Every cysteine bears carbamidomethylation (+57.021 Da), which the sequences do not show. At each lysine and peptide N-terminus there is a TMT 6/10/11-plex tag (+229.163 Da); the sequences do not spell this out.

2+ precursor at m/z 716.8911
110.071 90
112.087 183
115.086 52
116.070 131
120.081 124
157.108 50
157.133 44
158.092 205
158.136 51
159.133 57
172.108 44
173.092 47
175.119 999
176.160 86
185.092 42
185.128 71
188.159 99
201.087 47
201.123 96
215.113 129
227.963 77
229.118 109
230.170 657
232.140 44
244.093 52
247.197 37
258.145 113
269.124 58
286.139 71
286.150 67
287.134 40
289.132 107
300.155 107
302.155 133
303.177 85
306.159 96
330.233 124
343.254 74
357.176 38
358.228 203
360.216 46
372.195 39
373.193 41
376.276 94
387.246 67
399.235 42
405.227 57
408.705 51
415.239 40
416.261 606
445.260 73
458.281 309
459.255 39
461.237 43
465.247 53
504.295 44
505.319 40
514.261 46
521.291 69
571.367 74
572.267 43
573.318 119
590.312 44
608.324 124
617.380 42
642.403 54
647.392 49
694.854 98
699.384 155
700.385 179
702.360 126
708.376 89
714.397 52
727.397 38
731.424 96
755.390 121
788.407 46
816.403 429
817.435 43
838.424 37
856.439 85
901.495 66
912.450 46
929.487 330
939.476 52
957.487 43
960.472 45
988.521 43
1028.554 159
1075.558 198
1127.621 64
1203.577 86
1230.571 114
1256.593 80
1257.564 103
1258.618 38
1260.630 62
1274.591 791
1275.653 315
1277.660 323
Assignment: QSQENLVVMR
Confidence in the match: almost certain
Alternative assignments: n/a
Calculated monoisotopic mass: 1431.7707 Da; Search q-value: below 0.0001; From protein: Karst, isoform E (kst, A8JNJ6); Species: Drosophila melanogaster; Measured neutral mass: 1431.768 Da
Annotation:
m/z 112.087: imm(R-NH3)
m/z 157.108: y1-H2O
m/z 158.092: y1-NH3
m/z 175.119: y1
m/z 230.170: whole tag
m/z 289.132: y2-NH3
m/z 306.159: y2
m/z 330.233: a1
m/z 357.176: ENL internal
m/z 358.228: b1
m/z 405.227: y3
m/z 445.260: b2
m/z 504.295: y4
m/z 573.318: b3
m/z 617.380: y5
m/z 702.360: b4
m/z 708.376: parent-NH3(2+)
m/z 714.397: y6-NH3
m/z 731.424: y6
m/z 788.407: a5
m/z 816.403: b5
m/z 901.495: a6
m/z 929.487: b6
m/z 988.521: y8
m/z 1028.554: b7
m/z 1075.558: y9
m/z 1127.621: b8

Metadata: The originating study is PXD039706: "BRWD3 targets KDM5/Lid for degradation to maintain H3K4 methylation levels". The sample originates from Drosophila melanogaster. Conditions of this sample: material: embryos; time: 18-24 h after egg laying; extract: anti-HA immunoprecipitation; mixed conditions: BRWD3-HA IP and Oregon-R control IP, 3 replicates each. Digestion was done with trypsin. Instrument and fragmentation method: Orbitrap Fusion, HCD.